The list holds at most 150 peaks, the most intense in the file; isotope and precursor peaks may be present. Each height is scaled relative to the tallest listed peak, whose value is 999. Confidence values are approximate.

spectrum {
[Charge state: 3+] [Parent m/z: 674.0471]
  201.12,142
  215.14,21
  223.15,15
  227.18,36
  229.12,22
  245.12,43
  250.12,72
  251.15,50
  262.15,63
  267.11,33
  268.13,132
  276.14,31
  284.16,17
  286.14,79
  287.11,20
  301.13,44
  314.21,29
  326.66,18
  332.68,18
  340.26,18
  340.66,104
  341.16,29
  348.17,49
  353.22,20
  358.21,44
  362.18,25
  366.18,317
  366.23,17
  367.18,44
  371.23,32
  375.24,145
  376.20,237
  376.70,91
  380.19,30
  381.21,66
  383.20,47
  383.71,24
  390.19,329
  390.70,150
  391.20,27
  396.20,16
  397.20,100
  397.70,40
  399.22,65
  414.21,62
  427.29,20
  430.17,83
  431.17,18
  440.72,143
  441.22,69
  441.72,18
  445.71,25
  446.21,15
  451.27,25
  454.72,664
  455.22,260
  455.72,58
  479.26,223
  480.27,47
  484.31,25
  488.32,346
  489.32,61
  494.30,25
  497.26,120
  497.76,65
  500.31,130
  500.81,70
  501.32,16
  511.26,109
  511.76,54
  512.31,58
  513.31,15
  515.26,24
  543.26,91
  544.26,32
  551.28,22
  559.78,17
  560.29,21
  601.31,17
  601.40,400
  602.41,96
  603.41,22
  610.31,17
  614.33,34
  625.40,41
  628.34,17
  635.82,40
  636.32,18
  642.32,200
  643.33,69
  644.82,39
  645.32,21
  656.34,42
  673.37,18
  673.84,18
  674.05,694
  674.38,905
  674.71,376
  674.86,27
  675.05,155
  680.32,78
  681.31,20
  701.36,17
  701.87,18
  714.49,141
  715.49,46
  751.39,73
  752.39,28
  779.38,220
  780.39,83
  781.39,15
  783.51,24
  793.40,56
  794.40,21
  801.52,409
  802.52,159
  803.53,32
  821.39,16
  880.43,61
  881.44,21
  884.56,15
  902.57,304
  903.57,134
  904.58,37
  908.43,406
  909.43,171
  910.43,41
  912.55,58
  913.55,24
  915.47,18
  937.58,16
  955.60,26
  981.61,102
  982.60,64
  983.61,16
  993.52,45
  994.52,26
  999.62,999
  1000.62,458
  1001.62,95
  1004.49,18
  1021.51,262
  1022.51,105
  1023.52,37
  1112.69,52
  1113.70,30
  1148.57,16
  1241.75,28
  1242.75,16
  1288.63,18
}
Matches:
  DLHLYHEIPTSLLILSR (0.99)
Mass error: +2.1 ppm
Matched intensity: 81%
Bonds covered: 14 of 16
Protein match: Mitochondrial proton/calcium exchanger protein (Letm1, Q5XIN6)
Location: 402-418
Neutral mass: 2019.119 Da
Termini: one end was not made by the enzyme
Fragment ions:
999.62,y9+
674.38,parent+++ 13C
674.05,parent+++
454.72,b7++
1000.62,y9+ 13C
801.52,y7+
908.43,b7+
601.40,y5+
674.71,parent+++ 13C2
488.32,y4+
390.19,b6++
366.18,b3+
902.57,y8+
1021.51,b8+
455.22,b7++ 13C
479.26,b4+
779.38,b6+
642.32,b5+
909.43,b7+ 13C
802.52,y7+ 13C
675.05,parent+++ 13C3
375.24,y3+
201.12,a2+
714.49,y6+
903.57,y8+ 13C
268.13,PTS-H2O internal
500.31,y9++
511.26,b8++
1022.51,b8+ 13C
981.61,y9-H2O+
1001.62,y9+ 13C2
543.26,LYHE internal
430.17,YHE internal
780.39,b6+ 13C
286.14,PTS internal
751.39,a6+
500.81,y9++ 13C
982.60,y9-NH3+
262.15,y2+
489.32,y4+ 13C
880.43,a7+
455.72,b7++ 13C2
512.31,PTSLL internal
511.76,b8++ 13C
1112.69,y10+
251.15,LH internal
348.17,b3-H2O+
715.49,y6+ 13C
993.52,a8+
301.13,YH internal
367.18,b3+ 13C
358.21,y3-NH3+
245.12,y2-NH3+
910.43,b7+ 13C2
644.82,b11-H2O++
904.58,y8+ 13C2
1023.52,b8+ 13C2
614.33,a5+
267.11,HE internal
544.26,LYHE internal 13C
803.53,y7+ 13C2
380.19,HEI internal
1113.70,y10+ 13C
314.21,SLL internal
752.39,a6+ 13C
1241.75,y11+
994.52,a8+ 13C
362.18,HEI-H2O internal
451.27,a4+
445.71,b7-H2O++
783.51,y7-H2O+
229.12,b2+
645.32,b11-H2O++ 13C
881.44,a7+ 13C
427.29,SLLI internal
340.26,LLI internal
431.17,YHE internal 13C
1288.63,b11-H2O+
559.78,b9++
601.31,b10-H2O++
701.36,b12-H2O++
610.31,b10++
983.61,y9-NH3+ 13C
1242.75,y11+ 13C
884.56,y8-H2O+
781.39,b6+ 13C2
513.31,PTSLL internal 13C
446.21,b7-H2O++ 13C

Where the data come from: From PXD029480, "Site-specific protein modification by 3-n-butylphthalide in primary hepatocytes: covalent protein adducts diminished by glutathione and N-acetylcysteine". Source organism: Rattus norvegicus. Digestion was done with trypsin. Acquired on Q Exactive HF-X.